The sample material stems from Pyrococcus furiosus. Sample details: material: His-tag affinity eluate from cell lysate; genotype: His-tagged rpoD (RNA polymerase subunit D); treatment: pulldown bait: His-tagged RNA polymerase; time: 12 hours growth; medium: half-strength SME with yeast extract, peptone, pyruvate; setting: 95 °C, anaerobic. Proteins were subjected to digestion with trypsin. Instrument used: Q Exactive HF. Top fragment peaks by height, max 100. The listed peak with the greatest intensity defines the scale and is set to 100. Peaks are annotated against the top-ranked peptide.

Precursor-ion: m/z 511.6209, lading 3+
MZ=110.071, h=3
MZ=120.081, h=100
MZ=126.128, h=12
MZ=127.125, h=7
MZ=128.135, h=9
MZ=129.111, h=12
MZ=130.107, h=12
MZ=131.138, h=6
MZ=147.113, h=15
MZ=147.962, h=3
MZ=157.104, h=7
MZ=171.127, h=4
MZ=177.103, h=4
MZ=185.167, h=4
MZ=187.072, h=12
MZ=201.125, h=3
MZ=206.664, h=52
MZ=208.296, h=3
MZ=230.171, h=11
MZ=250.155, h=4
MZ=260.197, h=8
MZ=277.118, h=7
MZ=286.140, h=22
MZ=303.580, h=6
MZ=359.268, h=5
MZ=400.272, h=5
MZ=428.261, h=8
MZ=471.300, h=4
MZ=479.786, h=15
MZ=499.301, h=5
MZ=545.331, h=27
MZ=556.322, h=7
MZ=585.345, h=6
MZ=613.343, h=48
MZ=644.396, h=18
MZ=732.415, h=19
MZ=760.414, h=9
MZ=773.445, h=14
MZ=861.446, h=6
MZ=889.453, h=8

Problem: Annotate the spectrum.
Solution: 147.11: y1 +K, 260.20: y2 +I, 359.27: y3 +V, 545.33: y5 +GE, 644.40: y6 +V, 773.45: y7 +E, 428.26: b4, 499.30: b5 +A, 250.16: b5++, 556.32: b6 +G, 613.34: b7 +G, 760.41: b8 +F, 889.45: b9 +E, 129.11: a1, 585.35: a7, 732.42: a8, 187.07: internal GE, 277.12: internal FE, 286.14: internal EVG, 120.08: imm. F

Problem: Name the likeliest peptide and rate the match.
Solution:
1) RGTIAGGFEVGEVIK (0.99)

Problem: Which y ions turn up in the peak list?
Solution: y1, y2, y3, y5, y6 and y7.